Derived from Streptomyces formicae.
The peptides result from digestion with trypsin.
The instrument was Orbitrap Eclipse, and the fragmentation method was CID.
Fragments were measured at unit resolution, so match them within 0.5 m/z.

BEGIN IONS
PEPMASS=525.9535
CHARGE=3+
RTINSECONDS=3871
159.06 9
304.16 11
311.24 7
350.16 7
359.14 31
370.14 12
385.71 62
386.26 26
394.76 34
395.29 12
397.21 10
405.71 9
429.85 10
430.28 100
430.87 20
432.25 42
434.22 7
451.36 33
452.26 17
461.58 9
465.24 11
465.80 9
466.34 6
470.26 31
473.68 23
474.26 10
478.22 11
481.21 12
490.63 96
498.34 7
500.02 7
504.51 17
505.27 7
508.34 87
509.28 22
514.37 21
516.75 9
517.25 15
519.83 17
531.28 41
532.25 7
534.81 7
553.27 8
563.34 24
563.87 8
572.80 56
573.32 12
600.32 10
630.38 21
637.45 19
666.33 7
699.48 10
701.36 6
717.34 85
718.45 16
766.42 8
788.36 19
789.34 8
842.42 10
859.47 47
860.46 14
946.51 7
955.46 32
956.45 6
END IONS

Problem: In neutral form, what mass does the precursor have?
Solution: 1574.839 Da, obtained as 3 × (m/z − 1.00728).

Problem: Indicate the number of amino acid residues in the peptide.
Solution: 11 residues long.

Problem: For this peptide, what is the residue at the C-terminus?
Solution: R = arginine.

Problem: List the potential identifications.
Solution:
1. (tmtpro)-EPVSAAWVQER, probability 99%

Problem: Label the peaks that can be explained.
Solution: 304.16 (y2), 432.25 (y3), 359.14 (y5^2), 946.51 (y8), 473.68 (y8^2), 434.22 (b1), 630.38 (b3), 572.80 (b8^2), 701.36 (b10^2), 350.16 (y5-18^2), 842.42 (y7-17), 563.87 (b8-18^2), 385.71 (b5-18^2 or y6-18^2), 394.76 (y6^2 or b5^2), 430.28 (y7^2 or b6^2), 531.28 (y4 or b2), 717.34 (y5 or b4), 788.36 (y6 or b5), 859.47 (y7 or b6), 159.06 (imm(W))

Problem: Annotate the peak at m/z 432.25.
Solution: m/z 432.25 is due to y3, that is, the last 3 residues (QER), charge 1+.